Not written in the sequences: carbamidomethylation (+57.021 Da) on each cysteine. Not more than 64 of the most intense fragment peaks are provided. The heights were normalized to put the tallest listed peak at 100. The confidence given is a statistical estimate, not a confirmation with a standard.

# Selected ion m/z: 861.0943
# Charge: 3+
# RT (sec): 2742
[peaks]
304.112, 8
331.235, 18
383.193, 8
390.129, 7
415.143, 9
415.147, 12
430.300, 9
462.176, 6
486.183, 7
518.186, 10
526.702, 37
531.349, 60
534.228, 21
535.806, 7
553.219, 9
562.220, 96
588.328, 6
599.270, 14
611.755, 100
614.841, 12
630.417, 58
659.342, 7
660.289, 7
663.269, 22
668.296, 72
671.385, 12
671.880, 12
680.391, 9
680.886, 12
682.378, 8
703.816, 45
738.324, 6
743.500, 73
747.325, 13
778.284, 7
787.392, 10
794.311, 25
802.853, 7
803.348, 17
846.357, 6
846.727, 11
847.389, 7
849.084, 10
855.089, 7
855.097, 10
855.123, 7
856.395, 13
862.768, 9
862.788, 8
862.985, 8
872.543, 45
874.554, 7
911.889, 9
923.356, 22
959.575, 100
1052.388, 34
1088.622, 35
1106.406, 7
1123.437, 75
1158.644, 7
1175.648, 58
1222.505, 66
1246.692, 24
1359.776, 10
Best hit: FGSNQEMEEAVLASESELVTVALK, secure, 99%
Calculated mass: 2580.2629 Da
Precursor error: -0.7 ppm
Intensity explained: 57%
Bonds covered: 17 of 23
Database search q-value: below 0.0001
Measured neutral mass: 2580.261 Da
Residues whose order the peaks leave open: F1-Q5, A22-K24
Marked peaks: 304.112 internal SES, 331.235 y3, 430.300 y4, 531.349 y5, 534.228 b5, 535.806 y10-H2O^2+, 588.328 y11^2+, 614.841 y12-H2O^2+, 630.417 y6, 663.269 b6, 671.385 y13-H2O^2+, 671.880 y13-NH3^2+, 680.391 y13^2+, 680.886 y13^2+ 13C, 743.500 y7, 794.311 b7, 855.089 precursor-H2O^3+, 872.543 y8, 923.356 b8, 959.575 y9, 1052.388 b9, 1088.622 y10, 1106.406 b10-NH3, 1123.437 b10, 1175.648 y11, 1222.505 b11, 1246.692 y12, 1359.776 y13

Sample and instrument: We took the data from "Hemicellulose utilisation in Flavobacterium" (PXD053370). The sample was taken from Flavobacterium sp. F52. Recorded for this sample: strain: DSM2064 (UW101); material: whole cells; medium: minimal A medium with xyloglucan. Protein digestion was performed with trypsin. Spectra from Orbitrap Fusion.